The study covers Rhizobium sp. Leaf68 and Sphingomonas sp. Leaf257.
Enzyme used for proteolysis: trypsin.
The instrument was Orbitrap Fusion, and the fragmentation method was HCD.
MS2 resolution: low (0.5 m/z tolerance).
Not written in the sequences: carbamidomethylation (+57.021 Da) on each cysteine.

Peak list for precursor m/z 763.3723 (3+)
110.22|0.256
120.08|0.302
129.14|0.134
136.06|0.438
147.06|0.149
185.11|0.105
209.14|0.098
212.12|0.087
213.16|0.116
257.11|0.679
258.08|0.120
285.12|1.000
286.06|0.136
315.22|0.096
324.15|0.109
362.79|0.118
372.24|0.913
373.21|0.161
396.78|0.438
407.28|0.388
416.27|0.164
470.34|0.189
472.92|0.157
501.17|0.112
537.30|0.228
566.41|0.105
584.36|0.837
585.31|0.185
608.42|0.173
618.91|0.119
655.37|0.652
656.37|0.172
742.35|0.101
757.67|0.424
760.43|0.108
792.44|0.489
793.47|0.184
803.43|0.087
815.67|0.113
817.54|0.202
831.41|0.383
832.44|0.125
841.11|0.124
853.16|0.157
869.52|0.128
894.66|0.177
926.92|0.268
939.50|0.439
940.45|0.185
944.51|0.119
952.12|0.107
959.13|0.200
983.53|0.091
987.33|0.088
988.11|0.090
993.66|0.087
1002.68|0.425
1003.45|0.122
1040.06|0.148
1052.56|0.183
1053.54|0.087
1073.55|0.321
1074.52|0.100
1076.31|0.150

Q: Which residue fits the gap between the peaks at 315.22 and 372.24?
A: The gap amounts to 57.02; the matching residue is glycine (G) at residue mass 57.02.

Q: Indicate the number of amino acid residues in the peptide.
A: It has 21 residues.

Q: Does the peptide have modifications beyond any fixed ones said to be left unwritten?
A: No, none to report.

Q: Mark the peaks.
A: 147.06: y1 +K | 315.22: y3 +PA | 372.24: y4 +G | 584.36: y6 +PD | 655.37: y7 +A | 792.44: y8 +H | 396.78: y8++ | 939.50: y9 +F | 1052.56: y10 +L | 608.42: y11++ +Y | 815.67: y15++ | 894.66: y17++ +GT | 952.12: y18++ +D | 1002.68: y19++ +T | 1076.31: y20++ +F | 285.12: b2 +HF | 501.17: b4 +TD | 760.43: b7 +GTT | 831.41: b8 +A | 416.27: b8++ | 944.51: b9 +L | 472.92: b9++ | 1073.55: b10 +E | 537.30: b10++ | 618.91: b11++ +Y | 817.54: b14++ +LFH | 853.16: b15++ +A | 959.13: b17++ +PD | 129.14: y1-H2O | 993.66: y19-H2O++ | 742.35: b7-H2O | 257.11: a2 | 803.43: a8 | 470.34: y9++ or y5-NH3 | 757.67: parent-H2O+++ | 120.08: imm F | 136.06: imm Y | 373.21: y4 isotope | 585.31: y6 isotope | 656.37: y7 isotope | 793.47: y8 isotope | 832.44: b8 isotope | 940.45: y9 isotope | 1053.54: y10 isotope | 1074.52: b10 isotope

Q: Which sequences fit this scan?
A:
* HFTDGTTALEYLFHAPDGPAK - 99%

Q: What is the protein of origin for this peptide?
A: Chemotaxis protein CheY (HKX05_00400, A0A147ISB4, Sphingomonas sanguinis), residues 37 to 57.

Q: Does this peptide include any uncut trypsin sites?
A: None were missed.

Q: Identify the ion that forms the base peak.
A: Peak m/z 285.12 -> b2: the first 2 residues (HF), charge 1+.